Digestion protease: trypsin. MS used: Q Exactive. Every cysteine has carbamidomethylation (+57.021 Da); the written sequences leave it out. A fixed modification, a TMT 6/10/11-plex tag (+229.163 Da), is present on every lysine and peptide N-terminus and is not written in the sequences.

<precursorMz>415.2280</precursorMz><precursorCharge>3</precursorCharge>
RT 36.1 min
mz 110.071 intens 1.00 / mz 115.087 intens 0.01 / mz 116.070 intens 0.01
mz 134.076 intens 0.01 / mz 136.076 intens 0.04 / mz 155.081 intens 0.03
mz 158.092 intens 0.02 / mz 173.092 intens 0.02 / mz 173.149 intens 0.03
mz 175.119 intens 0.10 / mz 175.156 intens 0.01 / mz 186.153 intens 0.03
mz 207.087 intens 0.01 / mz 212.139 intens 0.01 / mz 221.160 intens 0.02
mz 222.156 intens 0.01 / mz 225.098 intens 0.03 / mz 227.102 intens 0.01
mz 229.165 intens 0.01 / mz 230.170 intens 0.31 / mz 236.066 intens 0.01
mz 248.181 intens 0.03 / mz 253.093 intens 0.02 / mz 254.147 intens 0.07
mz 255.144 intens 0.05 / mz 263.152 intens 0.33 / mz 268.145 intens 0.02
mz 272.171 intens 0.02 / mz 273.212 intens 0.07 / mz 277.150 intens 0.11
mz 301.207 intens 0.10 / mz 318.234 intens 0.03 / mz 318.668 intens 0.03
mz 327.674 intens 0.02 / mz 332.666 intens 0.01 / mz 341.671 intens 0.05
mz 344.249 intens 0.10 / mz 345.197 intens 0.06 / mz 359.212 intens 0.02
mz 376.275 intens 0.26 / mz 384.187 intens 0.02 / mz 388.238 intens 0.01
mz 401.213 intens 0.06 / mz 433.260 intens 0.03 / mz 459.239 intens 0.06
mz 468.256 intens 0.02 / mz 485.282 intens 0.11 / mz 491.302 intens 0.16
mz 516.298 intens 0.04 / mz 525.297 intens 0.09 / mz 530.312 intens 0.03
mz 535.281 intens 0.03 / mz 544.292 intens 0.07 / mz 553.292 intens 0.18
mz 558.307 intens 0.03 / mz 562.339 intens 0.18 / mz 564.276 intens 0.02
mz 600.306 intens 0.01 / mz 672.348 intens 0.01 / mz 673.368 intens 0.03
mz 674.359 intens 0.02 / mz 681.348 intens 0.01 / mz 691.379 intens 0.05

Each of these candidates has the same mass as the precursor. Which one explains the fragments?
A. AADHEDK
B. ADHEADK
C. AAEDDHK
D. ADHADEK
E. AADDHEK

Answer: B (ADHEADK).

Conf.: 0.95
Peaks accounted for: 110.071 imm(H), 225.098 DH-CO internal, 230.170 intact tag, 253.093 DH internal, 268.145 b3-H2O^2+, 273.212 a1, 277.150 b3^2+, 301.207 b1, 332.666 b4-H2O^2+, 341.671 b4^2+, 376.275 y1, 388.238 a2, 491.302 y2, 525.297 a3, 535.281 b3-H2O, 553.292 b3, 562.339 y3, 673.368 y4-H2O, 674.359 y4-NH3, 691.379 y4
Probably co-isolated: EGQHYPER/3 at m/z 415.55, with 175.119 y1, 401.213 y3, 544.292 b3, 564.276 y4, 681.348 b4